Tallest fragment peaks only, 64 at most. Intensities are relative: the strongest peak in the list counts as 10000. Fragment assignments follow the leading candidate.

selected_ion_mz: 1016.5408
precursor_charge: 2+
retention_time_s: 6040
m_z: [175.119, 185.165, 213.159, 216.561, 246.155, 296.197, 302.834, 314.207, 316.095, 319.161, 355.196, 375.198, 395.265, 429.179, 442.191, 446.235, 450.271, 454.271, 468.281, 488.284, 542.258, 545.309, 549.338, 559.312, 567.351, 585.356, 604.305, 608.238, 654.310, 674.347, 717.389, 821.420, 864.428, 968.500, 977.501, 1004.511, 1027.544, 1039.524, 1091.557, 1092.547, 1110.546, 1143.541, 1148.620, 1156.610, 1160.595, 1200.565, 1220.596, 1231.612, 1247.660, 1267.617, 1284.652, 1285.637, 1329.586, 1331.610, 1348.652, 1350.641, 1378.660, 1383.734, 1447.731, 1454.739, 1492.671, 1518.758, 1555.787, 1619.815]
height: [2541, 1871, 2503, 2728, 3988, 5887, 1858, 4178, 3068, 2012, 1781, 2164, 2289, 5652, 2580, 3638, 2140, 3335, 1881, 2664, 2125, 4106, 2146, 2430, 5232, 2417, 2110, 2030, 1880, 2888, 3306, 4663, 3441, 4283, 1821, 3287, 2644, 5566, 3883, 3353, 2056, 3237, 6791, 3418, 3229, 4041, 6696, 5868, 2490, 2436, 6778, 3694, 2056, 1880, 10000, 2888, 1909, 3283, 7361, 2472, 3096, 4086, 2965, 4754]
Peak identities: 175.119 y1 +R, 246.155 y2 +A, 375.198 y3 +E, 446.235 y4 +A, 559.312 y5 +L, 717.389 y7 +SA, 864.428 y8 +M[Oxidation], 977.501 y9 +L, 1091.557 y10 +N, 1220.596 y11 +E, 1348.652 y12 +Q, 1447.731 y13 +V, 1518.758 y14 +A, 1619.815 y15 +T, 213.159 b2 +VL, 314.207 b3 +T, 585.356 b6 +VTA, 1284.652 y12-CH4SO, 1331.610 y12-NH3, 296.197 b3-H2O, 395.265 b4-H2O, 567.351 b6-H2O, 185.165 a2
Leading candidate: VLTVTAVQENLM[Oxidation]SALAEAR [99%]
Modifications: oxidation on M12 | Molecular formula: C86H150N24O30S | Mass error: +0.0 ppm | Backbone bonds with an ion: 16 of 18 | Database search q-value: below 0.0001 | From protein: Trifunctional purine biosynthetic protein adenosine-3 (Gart, Q64737) | Organism: Mus musculus | Measured neutral mass: 2031.067 Da

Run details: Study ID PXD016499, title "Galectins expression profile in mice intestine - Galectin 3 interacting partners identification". The origin of the sample is Mus musculus. The sample: strain: C57BL/6; material: jejunum enterocytes. The peptides result from digestion with trypsin. Fragmentation by HCD.